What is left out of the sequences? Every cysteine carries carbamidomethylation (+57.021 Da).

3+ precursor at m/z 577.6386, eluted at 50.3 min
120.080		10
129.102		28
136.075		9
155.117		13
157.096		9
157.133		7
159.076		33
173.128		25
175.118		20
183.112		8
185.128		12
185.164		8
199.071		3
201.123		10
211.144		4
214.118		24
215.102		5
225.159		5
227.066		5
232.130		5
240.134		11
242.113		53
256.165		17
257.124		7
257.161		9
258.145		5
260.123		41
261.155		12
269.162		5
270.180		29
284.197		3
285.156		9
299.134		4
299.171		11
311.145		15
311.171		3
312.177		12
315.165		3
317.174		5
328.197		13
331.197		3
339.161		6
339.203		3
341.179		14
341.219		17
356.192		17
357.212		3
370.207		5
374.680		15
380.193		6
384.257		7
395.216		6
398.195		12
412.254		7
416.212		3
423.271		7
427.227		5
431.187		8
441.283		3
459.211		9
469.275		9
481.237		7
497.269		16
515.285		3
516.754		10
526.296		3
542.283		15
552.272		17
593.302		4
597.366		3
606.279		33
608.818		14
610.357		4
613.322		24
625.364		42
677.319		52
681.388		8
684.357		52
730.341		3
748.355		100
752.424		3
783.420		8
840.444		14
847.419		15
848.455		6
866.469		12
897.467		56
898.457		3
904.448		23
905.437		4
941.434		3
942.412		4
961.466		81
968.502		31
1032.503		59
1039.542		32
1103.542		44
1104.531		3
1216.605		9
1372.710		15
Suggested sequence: TGTVGVIAAGGVAAFM(+15.99)HR, 99%
Mods: oxidation on M16
Matched intensity: 81%
Backbone bonds with an ion: 16 of 17
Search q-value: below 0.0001
Species: Sordaria macrospora
Precursor neutral mass: 1729.894 Da
Stretches of unproven order: T1-G2
Matched peaks: y1 +R = 175.12, y2 +H = 312.18, y3 +M(+15.99) = 459.21, y4 +F = 606.28, y5 +A = 677.32, y5^2 = 339.16, y6 +A = 748.36, y6^2 = 374.68, y7 +V = 847.42, y8 +G = 904.45, y9 +G = 961.47, y9^2 = 481.24, y10 +A = 1032.50, y10^2 = 516.75, y11 +A = 1103.54, y11^2 = 552.27, y12^2 +I = 608.82, y14 +GV = 1372.71, b2 +TG = 159.08, b3 +T = 260.12, b5 +VG = 416.21, b6 +V = 515.29, y3-CH4SO = 395.22, y4-CH4SO = 542.28, y5-CH4SO = 613.32, y6-CH4SO = 684.36, y7-CH4SO = 783.42, y8-CH4SO = 840.44, y9-CH4SO = 897.47, y10-CH4SO = 968.50, y11-CH4SO = 1039.54, b3-H2O = 242.11, b4-H2O = 341.18, b6-H2O = 497.27, b7-H2O = 610.36, b8-H2O = 681.39, b9-H2O = 752.42, b11-H2O = 866.47, a3 = 232.13, internal-VG-CO = 129.10, internal-VG = 157.10, internal-IA-CO = 157.13, internal-TV-CO = 173.13, internal-TV-H2O = 183.11, internal-IA = 185.13, internal-TV = 201.12, internal-GGV = 214.12, internal-GTV-H2O = 240.13, internal-VGV = 256.17, internal-AAGG = 257.12, internal-GTV = 258.15, internal-GVI = 270.18, internal-VIA = 284.20, internal-AGGV = 285.16, internal-GVAA = 299.17, internal-GTVG = 315.17, internal-GVIA = 341.22, internal-TVGV = 357.21, immonium F = 120.08

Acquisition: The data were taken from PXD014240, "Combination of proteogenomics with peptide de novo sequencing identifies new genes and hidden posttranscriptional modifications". The biological source of the sample is Sordaria macrospora. The sample: strain: R19027 (wild type); genotype: wild type; genome: PRJNA391581; material: mycelium; time: 7 days; medium: BMM liquid medium; method: trypsin digestion, pH 8. Peptides were produced with trypsin as the protease.